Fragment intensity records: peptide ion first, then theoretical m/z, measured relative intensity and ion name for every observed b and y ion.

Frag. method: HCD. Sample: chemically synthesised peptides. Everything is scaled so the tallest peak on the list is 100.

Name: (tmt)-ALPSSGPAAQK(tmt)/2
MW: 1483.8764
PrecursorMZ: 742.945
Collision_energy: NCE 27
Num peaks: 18
301.2073 31 b1+
376.2757 13 y1+
414.2914 100 b2+
504.3343 7 y2+
511.3441 2 b3+
536.3034 11 y9++
575.3714 5 y3+
592.8455 10 y10++
598.3762 5 b4+
685.4082 7 b5+
800.4828 9 y6+
887.5148 4 y7+
910.5195 3 b8+
974.5468 3 y8+
981.5566 3 b9+
1071.5996 55 y9+
1109.6152 4 b10+
1184.6836 6 y10+

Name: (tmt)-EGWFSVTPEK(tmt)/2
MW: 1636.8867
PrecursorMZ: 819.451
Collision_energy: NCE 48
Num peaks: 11
359.2128 86 b1+
376.2757 66 y1+
416.2343 100 b2+
505.3183 13 y2+
602.3136 42 b3+
602.3711 36 y3+
703.4188 17 y4+
749.3820 42 b4+
836.4140 43 b5+
935.4824 7 b6+
1036.5302 3 b7+

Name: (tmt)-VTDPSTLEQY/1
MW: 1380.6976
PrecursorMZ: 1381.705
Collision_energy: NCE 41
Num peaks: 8
182.0812 2 y1+
329.2386 39 b1+
430.2863 20 b2+
545.3132 100 b3+
642.3660 4 b4+
729.3980 8 b5+
830.4457 4 b6+
943.5298 1 b7+